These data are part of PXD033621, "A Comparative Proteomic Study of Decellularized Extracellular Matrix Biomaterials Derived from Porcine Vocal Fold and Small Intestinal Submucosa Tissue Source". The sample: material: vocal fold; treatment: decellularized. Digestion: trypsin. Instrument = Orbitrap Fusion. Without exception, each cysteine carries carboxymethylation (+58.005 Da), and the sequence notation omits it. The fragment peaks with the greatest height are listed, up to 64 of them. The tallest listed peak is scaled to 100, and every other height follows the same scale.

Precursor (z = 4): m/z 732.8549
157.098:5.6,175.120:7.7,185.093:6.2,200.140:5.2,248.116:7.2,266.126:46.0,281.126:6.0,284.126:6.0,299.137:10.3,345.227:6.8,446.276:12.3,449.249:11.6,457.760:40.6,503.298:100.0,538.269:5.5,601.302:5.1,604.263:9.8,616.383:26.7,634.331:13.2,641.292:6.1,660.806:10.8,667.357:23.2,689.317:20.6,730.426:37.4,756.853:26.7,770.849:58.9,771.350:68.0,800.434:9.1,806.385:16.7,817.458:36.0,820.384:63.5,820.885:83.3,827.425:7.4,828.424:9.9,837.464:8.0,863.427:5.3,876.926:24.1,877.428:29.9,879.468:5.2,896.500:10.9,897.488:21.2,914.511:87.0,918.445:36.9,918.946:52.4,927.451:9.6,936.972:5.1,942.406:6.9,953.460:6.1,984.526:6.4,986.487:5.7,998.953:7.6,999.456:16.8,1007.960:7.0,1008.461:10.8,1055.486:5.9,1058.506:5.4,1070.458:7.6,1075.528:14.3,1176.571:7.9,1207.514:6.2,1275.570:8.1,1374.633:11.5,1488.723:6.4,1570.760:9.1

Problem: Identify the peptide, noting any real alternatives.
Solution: AGHPFMWNEHLGYVLTCPSNLGTGLR
Reliability: almost certain

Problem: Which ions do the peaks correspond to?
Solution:
  157.10 internal PS-CO
  175.12 y1
  185.09 internal PS
  248.12 b3-H2O
  266.13 b3
  281.13 internal PSN-H2O
  299.14 internal PSN
  345.23 y3
  446.28 y4
  449.25 y9-NH3^2+
  457.76 y9^2+
  503.30 y5
  538.27 y10^2+
  604.26 b10^2+
  616.38 y6
  641.29 b6
  660.81 b11^2+
  689.32 b12^2+
  730.43 y7
  770.85 b13^2+
  771.35 b13^2+ iso1
  800.43 y8-NH3
  817.46 y8
  820.38 b14^2+
  820.89 b14^2+ iso1
  876.93 b15^2+
  877.43 b15^2+ iso1
  896.50 y9-H2O
  897.49 y9-NH3
  914.51 y9
  918.45 b16-H2O^2+
  918.95 b16-NH3^2+
  927.45 b16^2+
  998.95 b17-H2O^2+
  999.46 b17-H2O^2+ iso1
  1007.96 b17^2+
  1008.46 b17^2+ iso1
  1058.51 y10-NH3
  1070.46 b9
  1075.53 y10
  1176.57 y11
  1207.51 b10

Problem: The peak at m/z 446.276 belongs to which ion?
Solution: What appears at m/z 446.276 is y4, namely the last 4 residues (TGLR), charge 1+.

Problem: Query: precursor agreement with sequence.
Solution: Against the calculated m/z of 732.8535, the error is +2.0 ppm.

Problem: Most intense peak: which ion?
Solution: m/z 503.298 = y5; the last 5 residues (GTGLR), charge 1+.

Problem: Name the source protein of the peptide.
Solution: Creatine kinase M-type (CKM, Q5XLD3), residues 267 to 292; number of other genes with the same peptide: 1.